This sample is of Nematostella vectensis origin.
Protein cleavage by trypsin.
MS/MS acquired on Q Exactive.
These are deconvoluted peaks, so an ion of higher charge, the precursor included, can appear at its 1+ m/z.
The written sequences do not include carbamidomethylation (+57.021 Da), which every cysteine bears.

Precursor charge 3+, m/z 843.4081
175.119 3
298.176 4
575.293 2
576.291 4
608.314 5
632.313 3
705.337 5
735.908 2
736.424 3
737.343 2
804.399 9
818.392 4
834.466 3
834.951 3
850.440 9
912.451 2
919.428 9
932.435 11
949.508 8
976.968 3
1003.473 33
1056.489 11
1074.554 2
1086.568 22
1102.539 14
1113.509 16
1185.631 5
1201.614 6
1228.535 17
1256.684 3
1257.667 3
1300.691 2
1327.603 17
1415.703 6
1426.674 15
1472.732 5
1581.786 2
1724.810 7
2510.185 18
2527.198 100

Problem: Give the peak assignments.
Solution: 175.119 is y1; 575.293 is b5; 576.291 is y4; 632.313 is b6; 705.337 is y5; 804.399 is y6; 818.392 is b7; 912.451 is b17++; 919.428 is y7; 932.435 is b8; 976.968 is b18++; 1003.473 is b9; 1056.489 is y8; 1102.539 is b10; 1113.509 is y9; 1201.614 is b11; 1228.535 is y10; 1327.603 is y11; 1415.703 is b13; 1426.674 is y12; 1472.732 is b14; 1724.810 is b16

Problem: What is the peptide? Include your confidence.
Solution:
  RAEAFGWNAVVVDGHDVEQICR 99%

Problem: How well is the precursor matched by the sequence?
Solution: Error in ppm: -0.1 (calculated m/z 843.4082).

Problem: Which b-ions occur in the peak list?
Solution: b5, b6, b7, b8, b9, b10, b11, b13, b14, b16, b17 and b18.

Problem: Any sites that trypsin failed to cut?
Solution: Yes, 1; the enzyme did not cut after R1.

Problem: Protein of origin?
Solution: transketolase (NEMVEDRAFT_v1g162417, A7RT86), residues 206 to 227.